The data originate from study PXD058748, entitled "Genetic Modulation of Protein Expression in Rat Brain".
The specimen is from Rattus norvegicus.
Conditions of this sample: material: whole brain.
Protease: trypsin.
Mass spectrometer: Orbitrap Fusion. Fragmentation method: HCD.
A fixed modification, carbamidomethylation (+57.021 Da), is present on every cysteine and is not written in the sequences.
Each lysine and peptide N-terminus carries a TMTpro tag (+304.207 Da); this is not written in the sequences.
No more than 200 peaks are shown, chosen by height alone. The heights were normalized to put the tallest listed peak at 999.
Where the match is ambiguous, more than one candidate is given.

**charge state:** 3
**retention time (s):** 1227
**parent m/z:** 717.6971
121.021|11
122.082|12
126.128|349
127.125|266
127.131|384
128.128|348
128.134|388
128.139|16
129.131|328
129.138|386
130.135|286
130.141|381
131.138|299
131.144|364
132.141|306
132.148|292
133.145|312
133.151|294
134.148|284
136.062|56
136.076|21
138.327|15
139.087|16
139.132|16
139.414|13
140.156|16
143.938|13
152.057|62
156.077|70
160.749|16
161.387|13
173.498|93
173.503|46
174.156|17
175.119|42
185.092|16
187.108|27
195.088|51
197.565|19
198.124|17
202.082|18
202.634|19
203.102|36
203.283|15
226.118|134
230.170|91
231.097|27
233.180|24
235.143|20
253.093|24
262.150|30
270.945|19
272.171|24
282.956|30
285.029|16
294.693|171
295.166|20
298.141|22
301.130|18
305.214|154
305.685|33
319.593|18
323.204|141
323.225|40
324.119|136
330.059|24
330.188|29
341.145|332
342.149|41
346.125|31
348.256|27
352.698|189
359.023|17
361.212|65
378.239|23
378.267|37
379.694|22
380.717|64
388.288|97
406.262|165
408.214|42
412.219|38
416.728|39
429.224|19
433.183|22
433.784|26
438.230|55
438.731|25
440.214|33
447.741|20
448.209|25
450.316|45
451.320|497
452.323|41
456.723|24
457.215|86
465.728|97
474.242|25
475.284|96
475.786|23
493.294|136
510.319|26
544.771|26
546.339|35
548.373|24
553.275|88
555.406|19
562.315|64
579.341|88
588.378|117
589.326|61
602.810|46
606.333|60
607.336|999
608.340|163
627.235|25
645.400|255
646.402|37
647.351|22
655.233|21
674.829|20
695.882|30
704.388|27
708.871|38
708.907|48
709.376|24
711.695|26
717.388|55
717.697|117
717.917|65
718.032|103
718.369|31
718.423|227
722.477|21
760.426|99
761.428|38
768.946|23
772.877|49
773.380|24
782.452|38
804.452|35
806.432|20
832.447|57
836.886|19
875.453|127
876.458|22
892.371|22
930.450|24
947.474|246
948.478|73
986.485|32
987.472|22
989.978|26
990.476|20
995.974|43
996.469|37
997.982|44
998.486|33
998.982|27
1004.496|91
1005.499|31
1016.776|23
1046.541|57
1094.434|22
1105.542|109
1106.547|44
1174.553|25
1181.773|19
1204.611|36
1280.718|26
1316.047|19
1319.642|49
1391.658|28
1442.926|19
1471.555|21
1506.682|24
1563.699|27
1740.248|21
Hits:
1. TSNPQDVTEDDGHK (99%)
Explained intensity: 75%
Backbone bonds with an ion: 13 of 13
Protein: Brain-specific K-Cl cotransporter KCC3a isoform (Q6T7Y2)
Location: 72-85
Residues the ladder does not order: none
Marked peaks:
m/z 126.128: reporter
m/z 127.125: reporter
m/z 127.131: reporter
m/z 128.128: reporter
m/z 128.134: reporter
m/z 128.139: reporter
m/z 129.131: reporter
m/z 129.138: reporter
m/z 130.135: reporter
m/z 130.141: reporter
m/z 131.138: reporter
m/z 131.144: reporter
m/z 132.141: reporter
m/z 132.148: reporter
m/z 133.145: reporter
m/z 133.151: reporter
m/z 134.148: reporter
m/z 195.088: int(GH)
m/z 198.124: int(PQ-CO)
m/z 202.082: int(SN)
m/z 203.102: int(TE-CO)
m/z 226.118: int(PQ)
m/z 231.097: int(TE)
m/z 294.693: y2++
m/z 305.214: cleaved tag
m/z 323.204: y3++
m/z 341.145: int(PQD)
m/z 342.149: int(PQD) iso1
m/z 346.125: int(TED)
m/z 378.267: a1+
m/z 380.717: y4++
m/z 406.262: b1+
m/z 429.224: y5-H2O++
m/z 438.230: y5++
m/z 438.731: y5++ iso1
m/z 440.214: int(PQDV)
m/z 451.320: y1+
m/z 452.323: y1+ iso1
m/z 475.284: b2-H2O+
m/z 493.294: b2+
m/z 553.275: y7++
m/z 579.341: a3+
m/z 588.378: y2+
m/z 589.326: b3-H2O+
m/z 602.810: y8++
m/z 607.336: b3+
m/z 608.340: b3+ iso1
m/z 645.400: y3+
m/z 646.402: y3+ iso1
m/z 704.388: b4+
m/z 711.695: p-H2O+++
m/z 717.697: p+++
m/z 718.032: p+++ iso1
m/z 718.369: p+++ iso2
m/z 760.426: y4+
m/z 761.428: y4+ iso1
m/z 772.877: y11++
m/z 773.380: y11++ iso1
m/z 804.452: a5+
m/z 832.447: b5+
m/z 875.453: y5+
m/z 876.458: y5+ iso1
m/z 930.450: b6-NH3+
m/z 947.474: b6+
m/z 948.478: b6+ iso1
m/z 986.485: y6-H2O+
m/z 987.472: y6-NH3+
m/z 1004.496: y6+
m/z 1005.499: y6+ iso1
m/z 1046.541: b7+
m/z 1105.542: y7+
m/z 1106.547: y7+ iso1
m/z 1204.611: y8+
m/z 1319.642: y9+
m/z 1391.658: b10+
m/z 1506.682: b11+
m/z 1563.699: b12+